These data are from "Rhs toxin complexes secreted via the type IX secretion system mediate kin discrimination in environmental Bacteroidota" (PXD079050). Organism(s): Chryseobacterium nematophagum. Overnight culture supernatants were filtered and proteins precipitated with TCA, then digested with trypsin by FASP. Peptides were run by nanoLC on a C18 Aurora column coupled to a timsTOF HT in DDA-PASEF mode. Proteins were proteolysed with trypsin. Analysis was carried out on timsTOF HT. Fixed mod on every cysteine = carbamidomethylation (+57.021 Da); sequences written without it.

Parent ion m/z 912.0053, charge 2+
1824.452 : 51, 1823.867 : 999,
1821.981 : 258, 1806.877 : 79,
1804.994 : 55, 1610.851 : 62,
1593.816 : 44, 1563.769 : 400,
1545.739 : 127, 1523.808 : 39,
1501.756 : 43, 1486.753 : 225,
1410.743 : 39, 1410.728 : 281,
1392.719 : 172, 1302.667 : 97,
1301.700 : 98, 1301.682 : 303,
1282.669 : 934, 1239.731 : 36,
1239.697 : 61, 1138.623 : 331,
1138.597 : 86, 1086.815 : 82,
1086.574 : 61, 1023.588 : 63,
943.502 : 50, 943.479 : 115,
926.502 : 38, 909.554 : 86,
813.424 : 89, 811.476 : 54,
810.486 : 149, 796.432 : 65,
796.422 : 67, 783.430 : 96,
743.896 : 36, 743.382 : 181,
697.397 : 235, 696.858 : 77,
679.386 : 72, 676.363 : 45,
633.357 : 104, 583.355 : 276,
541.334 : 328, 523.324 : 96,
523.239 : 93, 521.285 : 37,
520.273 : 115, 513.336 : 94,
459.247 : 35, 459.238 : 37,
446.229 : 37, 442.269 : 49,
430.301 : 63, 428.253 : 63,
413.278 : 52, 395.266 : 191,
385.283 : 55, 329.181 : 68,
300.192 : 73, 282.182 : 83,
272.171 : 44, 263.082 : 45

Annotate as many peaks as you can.
b3-H2O+: 282.182
b3+: 300.192
int SIQ: 329.181
a4+: 385.283
b4-H2O+: 395.266
b4+: 413.278
int LSIQ: 442.269
a5+: 513.336
y5+: 520.273
b5-H2O+: 523.324
b5+: 541.334
y6+: 633.357
y12-H2O++: 696.858
y7+: 796.422
y11+: 1282.669
y12-H2O+: 1392.719
y12+: 1410.728
y13+: 1523.808
y14-NH3+: 1593.816
y14+: 1610.851

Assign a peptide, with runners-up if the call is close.
VLSIQPEIFYIQTGSK - 99%